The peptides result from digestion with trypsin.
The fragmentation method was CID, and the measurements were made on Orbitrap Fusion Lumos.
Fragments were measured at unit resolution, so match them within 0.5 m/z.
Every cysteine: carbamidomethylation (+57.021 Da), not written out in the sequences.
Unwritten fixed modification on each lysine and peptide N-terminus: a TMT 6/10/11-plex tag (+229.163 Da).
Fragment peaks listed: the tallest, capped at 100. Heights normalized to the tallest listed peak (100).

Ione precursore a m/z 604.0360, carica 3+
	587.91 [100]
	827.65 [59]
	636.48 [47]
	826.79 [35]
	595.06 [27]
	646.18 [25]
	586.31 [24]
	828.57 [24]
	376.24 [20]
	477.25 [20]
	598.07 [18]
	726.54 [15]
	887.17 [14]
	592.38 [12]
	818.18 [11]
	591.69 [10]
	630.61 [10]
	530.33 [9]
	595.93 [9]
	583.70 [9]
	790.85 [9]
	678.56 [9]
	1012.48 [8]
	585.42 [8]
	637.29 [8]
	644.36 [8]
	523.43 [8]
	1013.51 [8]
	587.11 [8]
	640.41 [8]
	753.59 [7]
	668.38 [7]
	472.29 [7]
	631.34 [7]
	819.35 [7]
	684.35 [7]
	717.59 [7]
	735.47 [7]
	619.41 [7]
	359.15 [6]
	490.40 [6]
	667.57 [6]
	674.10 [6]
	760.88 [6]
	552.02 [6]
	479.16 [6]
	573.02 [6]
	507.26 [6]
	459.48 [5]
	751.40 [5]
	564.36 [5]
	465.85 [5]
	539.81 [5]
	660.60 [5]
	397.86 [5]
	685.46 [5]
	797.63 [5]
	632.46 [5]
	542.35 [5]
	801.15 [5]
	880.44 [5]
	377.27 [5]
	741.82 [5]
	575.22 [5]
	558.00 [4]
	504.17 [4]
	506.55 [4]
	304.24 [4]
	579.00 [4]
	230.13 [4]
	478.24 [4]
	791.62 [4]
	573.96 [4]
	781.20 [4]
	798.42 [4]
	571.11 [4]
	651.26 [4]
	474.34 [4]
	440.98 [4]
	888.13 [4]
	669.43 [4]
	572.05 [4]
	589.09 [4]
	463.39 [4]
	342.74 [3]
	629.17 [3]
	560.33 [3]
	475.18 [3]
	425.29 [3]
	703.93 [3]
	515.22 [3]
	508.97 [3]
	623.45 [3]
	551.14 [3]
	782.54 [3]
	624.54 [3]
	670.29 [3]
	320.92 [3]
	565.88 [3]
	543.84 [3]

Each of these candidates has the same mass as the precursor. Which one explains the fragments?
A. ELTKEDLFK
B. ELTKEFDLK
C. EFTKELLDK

(A)
Matches (b and y ions) = 17 for A, 13 for B and 6 for C.

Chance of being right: 0.99
Fragment assignments: 523.43: y2, 636.48: y3, 751.40: y4, 880.44: y5, 726.54: y8^2, 472.29: b2, 530.33: b5^2, 587.91: b6^2, 644.36: b7^2, 376.24: y1 or y4^2, 598.07: prec-18^3, 637.29: y3 13C